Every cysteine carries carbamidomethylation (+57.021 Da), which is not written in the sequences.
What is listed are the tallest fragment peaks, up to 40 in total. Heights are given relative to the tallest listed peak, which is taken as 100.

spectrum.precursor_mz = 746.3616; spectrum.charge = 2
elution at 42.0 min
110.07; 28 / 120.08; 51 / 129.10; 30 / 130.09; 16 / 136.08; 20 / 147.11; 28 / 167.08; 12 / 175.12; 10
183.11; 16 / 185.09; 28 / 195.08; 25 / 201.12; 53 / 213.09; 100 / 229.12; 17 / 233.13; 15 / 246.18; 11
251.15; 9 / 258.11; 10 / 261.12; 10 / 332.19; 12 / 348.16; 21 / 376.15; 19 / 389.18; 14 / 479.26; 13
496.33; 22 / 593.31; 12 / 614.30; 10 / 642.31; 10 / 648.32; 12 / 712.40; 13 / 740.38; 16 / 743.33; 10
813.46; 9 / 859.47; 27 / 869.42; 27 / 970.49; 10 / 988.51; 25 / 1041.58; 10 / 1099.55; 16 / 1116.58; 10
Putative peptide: (fo)-SPYQEFTDHLVK
Assignment confidence: 85%
Competing matches: other (prob. 15%)
Modifications: formylation on the N-terminus
Elemental formula: C68H98N16O22
Cleavages seen: 8 of 11
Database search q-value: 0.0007
Observed mass: 1490.709 Da
Order taken from the database: S1-P2, T7-D8, H9-L10
What each peak is: imm H at 110.07; imm F at 120.08; y1-18 at 129.10; y1-17 at 130.09; imm Y at 136.08; y1 at 147.11; a2 at 185.09; b2-18 at 195.08; b2 at 213.09; PY-28 internal at 233.13; y2 at 246.18; HL internal at 251.15; QE internal at 258.11; PY internal at 261.12; a3 at 348.16; b3 at 376.15; PYQ internal at 389.18; y4 at 496.33; y6 at 712.40; y7 at 859.47; y8-18 at 970.49; y8 at 988.51; y9-17 at 1099.55; y9 at 1116.58

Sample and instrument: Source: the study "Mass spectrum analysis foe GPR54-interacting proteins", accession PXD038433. Material from Mus musculus was analysed. The study asks how the GPCR Gpr54, activated by kisspeptin-10 (Kp-10), controls Src kinase activity in osteoclasts. Gpr54 was immunoprecipitated from RAW264.7 macrophage lysates with or without 20 minutes of Kp-10 treatment, and co-precipitated proteins, especially phosphatases, were identified by label-free mass spectrometry. The sample: strain: RAW264.7; material: macrophage cell line whole-cell lysate; time: 20 minutes; extract: anti-Gpr54 immunoprecipitation, on-bead tryptic digest. Enzyme used for proteolysis: trypsin. MS instrument: Q Exactive | fragmentation: HCD.